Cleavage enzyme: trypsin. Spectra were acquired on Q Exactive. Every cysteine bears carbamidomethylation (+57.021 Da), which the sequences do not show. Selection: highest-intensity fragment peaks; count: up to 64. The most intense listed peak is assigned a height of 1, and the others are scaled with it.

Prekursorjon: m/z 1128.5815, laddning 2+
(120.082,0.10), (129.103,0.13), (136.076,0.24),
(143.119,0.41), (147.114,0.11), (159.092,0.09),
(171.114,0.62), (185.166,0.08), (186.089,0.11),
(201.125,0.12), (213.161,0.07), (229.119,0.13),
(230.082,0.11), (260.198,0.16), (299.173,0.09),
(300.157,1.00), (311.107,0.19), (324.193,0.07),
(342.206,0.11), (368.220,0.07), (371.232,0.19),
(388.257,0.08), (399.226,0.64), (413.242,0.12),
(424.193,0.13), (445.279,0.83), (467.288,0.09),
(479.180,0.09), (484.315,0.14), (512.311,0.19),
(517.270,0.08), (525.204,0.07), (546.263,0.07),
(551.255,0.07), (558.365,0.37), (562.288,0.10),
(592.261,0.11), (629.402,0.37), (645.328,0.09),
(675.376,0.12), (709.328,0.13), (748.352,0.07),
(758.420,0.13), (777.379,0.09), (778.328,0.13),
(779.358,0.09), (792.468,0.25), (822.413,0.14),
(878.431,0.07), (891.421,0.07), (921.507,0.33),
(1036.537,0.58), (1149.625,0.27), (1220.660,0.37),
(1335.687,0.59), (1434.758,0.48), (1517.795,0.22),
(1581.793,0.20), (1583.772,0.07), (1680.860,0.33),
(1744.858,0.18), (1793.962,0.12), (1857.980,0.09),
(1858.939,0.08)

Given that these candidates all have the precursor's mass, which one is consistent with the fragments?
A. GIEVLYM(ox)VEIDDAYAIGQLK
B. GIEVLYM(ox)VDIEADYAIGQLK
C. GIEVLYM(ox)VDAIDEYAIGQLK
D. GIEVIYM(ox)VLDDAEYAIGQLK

The peptide is GIEVLYM(ox)VDAIDEYAIGQLK (C).

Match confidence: 99%
Assigned peaks: {"129.103": "y1-H2O+", "136.076": "immonium Y", "143.119": "a2+", "147.114": "y1+", "171.114": "b2+", "185.166": "int. VL-CO", "186.089": "int. GQ", "201.125": "int. EV-CO", "213.161": "int. VL", "229.119": "int. EV", "260.198": "y2+", "299.173": "int. IGQ", "300.157": "b3+", "311.107": "int. YM(ox)", "324.193": "int. IEV-H2O", "342.206": "int. IEV", "371.232": "y3-NH3+", "388.257": "y3+", "399.226": "b4+", "424.193": "int. LYM(ox)", "445.279": "y4+", "479.180": "int. DEYA", "484.315": "a5+", "512.311": "b5+", "525.204": "int. YM(ox)VD", "558.365": "y5+", "629.402": "y6+", "675.376": "b6+", "792.468": "y7+", "822.413": "b7+", "921.507": "y8+", "1036.537": "y9+", "1149.625": "y10+", "1220.660": "y11+", "1335.687": "y12+", "1434.758": "y13+", "1517.795": "y14-CH4SO+", "1581.793": "y14+", "1680.860": "y15-CH4SO+", "1744.858": "y15+"}